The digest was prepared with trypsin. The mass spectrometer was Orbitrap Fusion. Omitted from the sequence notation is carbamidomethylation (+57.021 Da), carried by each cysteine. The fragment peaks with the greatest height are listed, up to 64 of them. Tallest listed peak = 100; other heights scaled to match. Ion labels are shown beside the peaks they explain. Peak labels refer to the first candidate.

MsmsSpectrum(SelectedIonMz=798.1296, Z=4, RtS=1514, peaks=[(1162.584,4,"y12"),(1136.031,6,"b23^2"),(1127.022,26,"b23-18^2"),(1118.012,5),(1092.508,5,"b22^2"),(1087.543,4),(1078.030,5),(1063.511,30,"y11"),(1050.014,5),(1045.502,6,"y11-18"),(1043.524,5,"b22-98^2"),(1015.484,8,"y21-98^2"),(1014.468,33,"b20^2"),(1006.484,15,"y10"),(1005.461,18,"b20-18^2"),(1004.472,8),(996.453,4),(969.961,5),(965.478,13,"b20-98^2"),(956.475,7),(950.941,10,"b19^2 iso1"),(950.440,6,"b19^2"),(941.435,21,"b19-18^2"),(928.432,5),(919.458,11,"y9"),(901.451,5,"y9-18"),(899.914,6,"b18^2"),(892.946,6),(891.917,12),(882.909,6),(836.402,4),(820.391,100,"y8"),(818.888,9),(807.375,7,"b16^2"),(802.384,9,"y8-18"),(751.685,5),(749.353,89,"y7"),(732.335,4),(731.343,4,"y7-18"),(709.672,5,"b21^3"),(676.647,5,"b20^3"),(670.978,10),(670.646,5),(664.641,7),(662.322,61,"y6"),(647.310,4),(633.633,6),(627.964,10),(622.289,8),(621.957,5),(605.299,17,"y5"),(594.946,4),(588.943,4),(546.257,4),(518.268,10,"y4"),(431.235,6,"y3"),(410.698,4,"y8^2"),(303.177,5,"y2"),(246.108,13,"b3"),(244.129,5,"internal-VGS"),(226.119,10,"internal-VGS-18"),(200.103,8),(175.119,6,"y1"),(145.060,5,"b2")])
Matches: {"SGTPAVGAHRKS(ph)PTADQGTQVGSVASGSSQQR": "85%", "SGTPAVGAHRKSPT(ph)ADQGTQVGSVASGSSQQR": "5%"}
Localization is not certain.
Formula: C125H210N45O51P | Matched intensity: 78% | Observed mass: 3188.489 Da | Order not shown by the fragments: S1-G2, P4-D16, Q17-G18